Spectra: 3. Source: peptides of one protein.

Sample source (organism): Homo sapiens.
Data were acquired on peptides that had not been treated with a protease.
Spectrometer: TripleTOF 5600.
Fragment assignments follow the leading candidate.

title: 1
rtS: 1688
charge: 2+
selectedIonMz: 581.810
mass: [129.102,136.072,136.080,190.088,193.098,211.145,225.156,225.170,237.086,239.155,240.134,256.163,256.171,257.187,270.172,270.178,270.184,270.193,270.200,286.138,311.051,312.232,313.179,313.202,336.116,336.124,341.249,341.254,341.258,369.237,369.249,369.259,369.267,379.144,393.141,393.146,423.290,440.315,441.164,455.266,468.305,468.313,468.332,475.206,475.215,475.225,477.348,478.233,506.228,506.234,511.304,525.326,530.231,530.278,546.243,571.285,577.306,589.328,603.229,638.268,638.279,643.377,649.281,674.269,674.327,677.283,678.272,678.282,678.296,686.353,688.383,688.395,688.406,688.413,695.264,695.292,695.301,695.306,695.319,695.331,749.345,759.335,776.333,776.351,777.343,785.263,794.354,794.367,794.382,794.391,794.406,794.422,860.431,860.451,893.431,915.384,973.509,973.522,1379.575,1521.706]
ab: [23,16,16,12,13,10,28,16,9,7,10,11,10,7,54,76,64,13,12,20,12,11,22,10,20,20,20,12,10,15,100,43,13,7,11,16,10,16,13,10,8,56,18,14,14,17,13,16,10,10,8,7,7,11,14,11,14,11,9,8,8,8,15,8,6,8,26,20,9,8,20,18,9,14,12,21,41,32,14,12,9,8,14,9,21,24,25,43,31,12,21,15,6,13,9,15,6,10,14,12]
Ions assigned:
* 475.215 = y5
* 638.279 = y6
* 695.301 = y7
* 794.367 = y8
* 893.431 = y9
* 270.184 = b3
* 369.249 = b4
* 468.313 = b5
* 688.406 = b7
* 860.451 = b9
* 973.522 = b10
* 286.138 = y3-17
* 677.283 = y7-18
* 678.272 = y7-17
* 776.351 = y8-18
* 777.343 = y8-17
* 129.102 = a2
* 341.254 = a4
* 256.163 = int(VVG)
* 336.116 = int(YGD)
* 393.141 = int(GYGD)
Match: GVLVVGYGDLNG
Estimated confidence: 0.99
Not ruled out: none close

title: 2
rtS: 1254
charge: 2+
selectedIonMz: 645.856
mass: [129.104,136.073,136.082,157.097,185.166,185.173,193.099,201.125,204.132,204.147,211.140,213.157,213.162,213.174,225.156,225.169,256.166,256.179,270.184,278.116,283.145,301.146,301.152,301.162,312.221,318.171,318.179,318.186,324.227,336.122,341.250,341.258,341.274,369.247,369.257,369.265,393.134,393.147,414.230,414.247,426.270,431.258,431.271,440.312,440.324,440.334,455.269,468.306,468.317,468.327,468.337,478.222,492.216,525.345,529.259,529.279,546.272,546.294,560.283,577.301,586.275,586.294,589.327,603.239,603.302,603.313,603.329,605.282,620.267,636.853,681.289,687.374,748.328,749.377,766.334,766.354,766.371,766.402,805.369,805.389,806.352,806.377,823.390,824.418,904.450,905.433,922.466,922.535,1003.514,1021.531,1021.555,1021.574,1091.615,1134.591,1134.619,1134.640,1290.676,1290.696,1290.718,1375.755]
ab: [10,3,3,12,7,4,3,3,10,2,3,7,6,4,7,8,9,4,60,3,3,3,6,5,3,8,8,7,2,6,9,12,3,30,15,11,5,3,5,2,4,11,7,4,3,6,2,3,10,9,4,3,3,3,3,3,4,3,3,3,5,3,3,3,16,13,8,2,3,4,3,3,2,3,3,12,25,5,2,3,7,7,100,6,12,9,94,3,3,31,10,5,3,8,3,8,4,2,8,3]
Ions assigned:
* 204.132 = y2
* 318.179 = y3
* 431.258 = y4
* 546.294 = y5
* 603.313 = y6
* 766.371 = y7
* 823.390 = y8
* 922.466 = y9
* 1021.531 = y10
* 1134.619 = y11
* 157.097 = b2
* 270.184 = b3
* 369.247 = b4
* 468.317 = b5
* 525.345 = b6
* 301.152 = y3-17
* 414.230 = y4-17
* 529.259 = y5-17
* 586.275 = y6-17
* 805.389 = y8-18
* 806.377 = y8-17
* 904.450 = y9-18
* 905.433 = y9-17
* 1003.514 = y10-18
* 129.104 = a2
* 440.324 = a5
* 636.853 = p-18^2
* 256.166 = int(VVG)
* 278.116 = int(GYG)
* 136.073 = immonium Y
Match: GVLVVGYGDLNGK
Estimated confidence: 0.99
Not ruled out: none close

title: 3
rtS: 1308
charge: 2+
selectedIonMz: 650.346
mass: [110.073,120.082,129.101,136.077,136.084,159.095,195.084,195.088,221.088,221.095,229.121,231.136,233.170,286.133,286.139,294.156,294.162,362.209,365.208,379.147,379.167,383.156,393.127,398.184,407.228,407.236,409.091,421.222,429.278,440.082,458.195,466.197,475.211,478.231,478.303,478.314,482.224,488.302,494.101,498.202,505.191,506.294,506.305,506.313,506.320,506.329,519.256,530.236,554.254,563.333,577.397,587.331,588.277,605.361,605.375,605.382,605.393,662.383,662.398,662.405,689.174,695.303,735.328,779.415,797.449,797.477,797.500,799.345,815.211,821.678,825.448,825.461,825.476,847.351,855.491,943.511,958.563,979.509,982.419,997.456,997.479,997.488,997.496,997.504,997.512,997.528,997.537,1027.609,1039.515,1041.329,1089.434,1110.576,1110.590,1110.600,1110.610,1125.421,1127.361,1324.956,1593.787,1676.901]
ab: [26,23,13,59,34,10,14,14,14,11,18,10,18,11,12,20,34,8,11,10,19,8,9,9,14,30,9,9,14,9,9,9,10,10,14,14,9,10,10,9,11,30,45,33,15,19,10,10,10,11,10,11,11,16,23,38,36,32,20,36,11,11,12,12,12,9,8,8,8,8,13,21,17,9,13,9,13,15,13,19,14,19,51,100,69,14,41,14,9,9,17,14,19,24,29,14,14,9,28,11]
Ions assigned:
* 475.211 = y5
* 695.303 = y7
* 195.088 = b2
* 294.156 = b3
* 407.236 = b4
* 506.305 = b5
* 605.375 = b6
* 662.398 = b7
* 825.461 = b8
* 997.512 = b10
* 1110.590 = b11
* 286.139 = y3-17
* 458.195 = y5-17
* 488.302 = b5-18
* 979.509 = b10-18
* 478.314 = a5
* 110.073 = immonium H
* 136.077 = immonium Y
Match: HGVLVVGYGDLNG
Estimated confidence: 0.90
Not ruled out: none close

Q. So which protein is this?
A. Cathepsin S (CTSS, P25774).

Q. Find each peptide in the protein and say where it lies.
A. HGVLVVGYGDLNG (278-290), GVLVVGYGDLNG (279-290), GVLVVGYGDLNGK (279-291).

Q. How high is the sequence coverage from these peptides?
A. The covered part amounts to 14 of 331 residues (4%).